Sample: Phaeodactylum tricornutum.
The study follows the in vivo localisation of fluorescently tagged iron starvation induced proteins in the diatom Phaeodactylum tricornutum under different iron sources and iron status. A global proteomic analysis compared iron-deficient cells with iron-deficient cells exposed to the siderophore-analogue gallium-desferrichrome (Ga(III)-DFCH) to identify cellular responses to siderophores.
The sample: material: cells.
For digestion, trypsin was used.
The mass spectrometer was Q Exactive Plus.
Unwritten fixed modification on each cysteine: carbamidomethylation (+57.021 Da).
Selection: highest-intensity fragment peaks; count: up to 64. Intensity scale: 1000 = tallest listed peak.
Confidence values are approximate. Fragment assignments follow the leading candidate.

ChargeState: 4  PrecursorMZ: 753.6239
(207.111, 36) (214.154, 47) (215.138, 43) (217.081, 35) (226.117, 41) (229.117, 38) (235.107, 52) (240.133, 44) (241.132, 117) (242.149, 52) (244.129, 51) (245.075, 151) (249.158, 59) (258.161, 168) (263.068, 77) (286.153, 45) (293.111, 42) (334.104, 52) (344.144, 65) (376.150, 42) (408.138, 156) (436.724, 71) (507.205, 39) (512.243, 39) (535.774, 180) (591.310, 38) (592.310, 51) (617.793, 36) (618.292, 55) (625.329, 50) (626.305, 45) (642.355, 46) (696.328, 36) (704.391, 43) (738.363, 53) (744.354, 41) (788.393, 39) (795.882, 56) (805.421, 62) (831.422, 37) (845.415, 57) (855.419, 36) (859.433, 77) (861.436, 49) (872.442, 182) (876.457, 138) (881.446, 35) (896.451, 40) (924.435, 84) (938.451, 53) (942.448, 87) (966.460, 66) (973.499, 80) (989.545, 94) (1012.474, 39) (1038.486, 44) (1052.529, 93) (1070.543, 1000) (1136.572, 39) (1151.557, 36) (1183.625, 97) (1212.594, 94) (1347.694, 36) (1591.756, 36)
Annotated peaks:
872.44: y7+
436.72: y7++
973.50: y8+ +T
1070.54: y9+ +P
535.77: y9++
1183.63: y10+ +I
592.31: y10++
738.36: y12++ +EY
795.88: y13++ +D
845.42: y14++ +V
938.45: y16++ +DA
286.15: b2+ +WV
642.36: b5+ +DKI
805.42: b6+ +Y
876.46: b7+ +A
989.55: b8+ +L
1136.57: b9+ +M(ox)
626.31: b10++ +D
855.42: y7-NH3+
1052.53: y9-H2O+
512.24: b4-NH3+
625.33: b5-NH3+
788.39: b6-NH3+
859.43: b7-NH3+
617.79: b10-NH3++
258.16: a2+
207.11: internal YA-CO
217.08: internal DE-CO
229.12: internal VE
235.11: internal YA
244.13: internal DK
245.08: internal DE
263.07: internal M(ox)D
293.11: internal EY
334.10: internal M(ox)DA
344.14: internal VDE
376.15: internal LM(ox)D
408.14: internal DEY
507.21: internal VDEY
696.33: internal PTPERD
Interpretation: WVDKIYALM(ox)DAVDEYIPTPERDVEK
Certainty: 99%
Competing matches: none
Molecular formula: C136H207N31O44S | Theoretical neutral mass: 3010.4634 Da | Intensity explained: 75% | Protein match: Elongation factor Tu, chloroplastic (tufA, A0T0K6) | Species: Phaeodactylum tricornutum